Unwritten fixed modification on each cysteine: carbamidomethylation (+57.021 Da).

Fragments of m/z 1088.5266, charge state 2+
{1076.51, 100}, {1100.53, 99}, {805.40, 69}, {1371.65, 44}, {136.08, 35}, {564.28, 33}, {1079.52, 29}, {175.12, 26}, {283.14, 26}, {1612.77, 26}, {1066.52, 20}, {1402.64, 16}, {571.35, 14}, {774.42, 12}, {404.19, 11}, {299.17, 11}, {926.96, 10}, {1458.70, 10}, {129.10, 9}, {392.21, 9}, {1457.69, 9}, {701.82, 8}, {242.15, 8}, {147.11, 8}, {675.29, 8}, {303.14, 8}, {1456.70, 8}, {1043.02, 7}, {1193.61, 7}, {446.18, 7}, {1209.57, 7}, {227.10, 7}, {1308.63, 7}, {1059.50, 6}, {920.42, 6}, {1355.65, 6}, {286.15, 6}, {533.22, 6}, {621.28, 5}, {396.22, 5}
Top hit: [Acetyl]-TTYRPLPNDGVDLAASCGAR [good, 90%]
Modifications: acetylation on the N-terminus | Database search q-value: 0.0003 | Organism: Mus musculus | Observed mass: 2175.039 Da
Assigned peaks: y1 = 175.12 | y6 = 621.28 | y8 = 805.40 | y9 = 920.42 | y11 = 1076.51 | y14 = 1402.64 | y14²⁺ = 701.82 | y16 = 1612.77 | b4 = 564.28 | b6 = 774.42 | b9 = 1100.53 | b12 = 1371.65 | y3-NH3 = 286.15 | y4-NH3 = 446.18 | y5-NH3 = 533.22 | y7-NH3 = 675.29 | b2-H2O = 227.10 | precursor-H2O²⁺ = 1079.52 | imm Y = 136.08

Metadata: Derived from Mus musculus. The peptides result from digestion with trypsin. For these measurements the instrument was Q Exactive.